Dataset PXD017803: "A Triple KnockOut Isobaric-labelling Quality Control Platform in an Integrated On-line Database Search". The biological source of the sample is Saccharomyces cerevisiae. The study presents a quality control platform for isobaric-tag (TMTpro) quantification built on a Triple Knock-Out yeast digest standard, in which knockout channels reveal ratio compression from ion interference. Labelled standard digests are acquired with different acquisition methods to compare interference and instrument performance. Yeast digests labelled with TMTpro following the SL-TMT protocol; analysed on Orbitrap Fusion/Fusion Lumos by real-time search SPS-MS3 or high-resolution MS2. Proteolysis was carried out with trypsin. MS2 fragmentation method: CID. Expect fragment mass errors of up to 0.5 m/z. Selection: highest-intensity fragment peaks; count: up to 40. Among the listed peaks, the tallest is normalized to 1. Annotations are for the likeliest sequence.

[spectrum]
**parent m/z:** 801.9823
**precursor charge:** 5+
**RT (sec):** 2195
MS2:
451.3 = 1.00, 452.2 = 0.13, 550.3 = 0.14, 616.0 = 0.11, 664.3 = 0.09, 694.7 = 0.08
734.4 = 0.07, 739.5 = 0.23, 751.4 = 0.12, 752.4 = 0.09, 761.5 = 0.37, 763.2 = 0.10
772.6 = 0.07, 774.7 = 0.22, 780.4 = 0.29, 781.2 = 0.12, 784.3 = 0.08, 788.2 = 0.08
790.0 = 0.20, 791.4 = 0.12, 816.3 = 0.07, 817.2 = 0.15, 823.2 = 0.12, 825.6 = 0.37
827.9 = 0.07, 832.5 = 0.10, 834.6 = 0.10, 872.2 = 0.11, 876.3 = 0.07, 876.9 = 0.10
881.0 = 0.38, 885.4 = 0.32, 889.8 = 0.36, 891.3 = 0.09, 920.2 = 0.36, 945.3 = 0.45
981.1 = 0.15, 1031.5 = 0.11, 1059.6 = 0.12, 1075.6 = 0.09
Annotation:
ion	m/z
y1	451.3
y1 M+1	452.2
y2	550.3
b5	616.0
y3	664.3
y4-17	734.4
y4	751.4
y11^2+	761.5
b6	763.2
y12^2+	790.0
b7	891.3
y14^2+	920.2
ID: (ac)-SENNEFQSVTESTTAPTTSNPYGPNPADYLSNVK(itraq8)
Estimated confidence: 90%
Mods: acetylation on the N-terminus and an iTRAQ 8-plex tag on K34 | Formula: C165[13C]7H261N44[15N]O65 | Calculated mass: 4004.8706 Da | Cleavages seen: 10 of 33 | Protein: Homocitrate synthase, mitochondrial (LYS21, Q12122) | Protein positions: 2-35 | Measured neutral mass: 4004.875 Da